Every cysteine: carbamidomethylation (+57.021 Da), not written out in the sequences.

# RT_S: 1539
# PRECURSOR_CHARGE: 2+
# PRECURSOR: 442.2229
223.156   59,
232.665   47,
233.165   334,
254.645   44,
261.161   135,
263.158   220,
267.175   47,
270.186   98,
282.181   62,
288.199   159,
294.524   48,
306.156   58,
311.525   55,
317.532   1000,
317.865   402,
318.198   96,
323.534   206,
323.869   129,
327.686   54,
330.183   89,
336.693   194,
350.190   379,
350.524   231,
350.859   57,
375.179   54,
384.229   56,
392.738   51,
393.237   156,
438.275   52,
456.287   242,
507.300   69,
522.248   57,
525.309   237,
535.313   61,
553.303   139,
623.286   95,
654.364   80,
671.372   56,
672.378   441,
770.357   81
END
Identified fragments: 233.165 a2 | 261.161 b2 | 263.158 y5-H3PO4^2 | 270.186 y2-H2O | 288.199 y2 | 306.156 internal PAH | 330.183 b3-H3PO4 | 336.693 y6-H3PO4^2 | 393.237 precursor-H3PO4^2 | 438.275 y4-H2O | 456.287 y4 | 525.309 y5-H3PO4 | 623.286 y5 | 672.378 y6-H3PO4 | 770.357 y6
Assignment: LFS(+79.97)PAHK(+4.03)
Estimated confidence: near certain
Alternatives: nothing close
Modifications: phosphorylation on S3 and a SILAC label on K7
Formula: C38H55[2H]4N10O12P
Precursor error: +1.1 ppm
Protein match: Endonuclease 8-like 3 (NEIL3, Q8TAT5)
Measured neutral mass: 882.431 Da

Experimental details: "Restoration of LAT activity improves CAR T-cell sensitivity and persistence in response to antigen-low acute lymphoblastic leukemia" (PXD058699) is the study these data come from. The specimen is from Homo sapiens. Sample details: strain: Jurkat (CD22BBz CAR clone) co-incubated with NALM6; material: cells; time: 15 min co-incubation; extract: phosphopeptides (TiO2 and Fe-NTA enrichment); fraction: high pH fraction 6. The sample was digested using trypsin. Run on Q Exactive HF-X, fragmented with HCD.